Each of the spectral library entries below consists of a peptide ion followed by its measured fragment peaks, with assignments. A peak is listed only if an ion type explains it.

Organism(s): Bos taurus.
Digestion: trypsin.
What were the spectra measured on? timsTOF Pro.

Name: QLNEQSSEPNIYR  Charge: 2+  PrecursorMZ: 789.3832
214.154|5 a2, 338.182|28 y2, 356.195|5 b3, 372.155|6 int(NEQ), 468.212|14 b4-NH3, 485.236|21 b4, 547.269|5 y9 2+, 596.267|12 b5-NH3
603.278|4 y10-NH3 2+, 613.287|6 b5, 659.801|4 y11-H2O 2+, 662.361|67 y5, 668.809|7 y11 2+, 683.308|30 b6-NH3, 769.349|6 b7-H2O, 780.376|100 parent-H2O 2+
787.362|8 b7, 791.407|4 y6, 878.442|9 y7, 899.377|4 b8-NH3, 916.404|5 b8, 965.471|28 y8, 1222.585|9 y10
Match confidence: 99%

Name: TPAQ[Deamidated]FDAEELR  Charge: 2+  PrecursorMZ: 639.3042
199.111|2 b2, 270.147|6 b3, 288.208|4 y2, 371.193|11 a4, 399.189|17 b4, 400.226|2 y3-NH3, 417.242|2 y3, 440.214|6 y7 2+
528.274|3 y4-H2O, 540.254|7 y9 2+, 579.782|3 y10-H2O 2+, 588.782|100 y10 2+, 617.325|23 y5, 630.295|30 parent-H2O 2+, 661.286|5 b6, 732.349|32 y6
879.416|41 y7, 990.400|3 b9, 1008.460|22 y8, 1079.507|22 y9, 1085.486|2 b10-H2O
Match confidence: 99%